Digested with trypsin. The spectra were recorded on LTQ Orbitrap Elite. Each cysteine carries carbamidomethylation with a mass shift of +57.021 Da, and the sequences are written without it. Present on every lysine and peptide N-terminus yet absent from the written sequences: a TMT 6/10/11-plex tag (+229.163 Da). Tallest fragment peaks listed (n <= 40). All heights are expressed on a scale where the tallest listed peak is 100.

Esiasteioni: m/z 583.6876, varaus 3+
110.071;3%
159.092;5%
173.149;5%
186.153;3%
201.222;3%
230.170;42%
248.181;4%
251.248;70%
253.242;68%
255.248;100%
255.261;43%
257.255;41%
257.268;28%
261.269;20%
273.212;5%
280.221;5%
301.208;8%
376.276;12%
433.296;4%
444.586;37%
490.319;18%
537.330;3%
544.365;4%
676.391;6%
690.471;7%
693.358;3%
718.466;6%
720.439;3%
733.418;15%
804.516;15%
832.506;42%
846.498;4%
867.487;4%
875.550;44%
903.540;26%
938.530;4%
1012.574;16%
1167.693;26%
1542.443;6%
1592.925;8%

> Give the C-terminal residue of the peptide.
Lysine (K)

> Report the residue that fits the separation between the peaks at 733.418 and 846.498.
The gap comes to 113.080. The residue that fits is leucine or isoleucine (L/I), residue mass 113.084.

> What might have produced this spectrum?
KMNAIGWGGK - high

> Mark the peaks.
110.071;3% none
159.092;5% W immonium
173.149;5% none
186.153;3% none
201.222;3% none
230.170;42% tag ion
248.181;4% none
251.248;70% none
253.242;68% none
255.248;100% none
255.261;43% none
257.255;41% none
257.268;28% none
261.269;20% none
273.212;5% none
280.221;5% none
301.208;8% none
376.276;12% y1
433.296;4% y2
444.586;37% none
490.319;18% y3
537.330;3% b6 2+
544.365;4% none
676.391;6% y4
690.471;7% a2
693.358;3% none
718.466;6% b2
720.439;3% none
733.418;15% y5
804.516;15% a3
832.506;42% b3
846.498;4% y6
867.487;4% none
875.550;44% a4
903.540;26% b4
938.530;4% none
1012.574;16% none
1167.693;26% none
1542.443;6% none
1592.925;8% none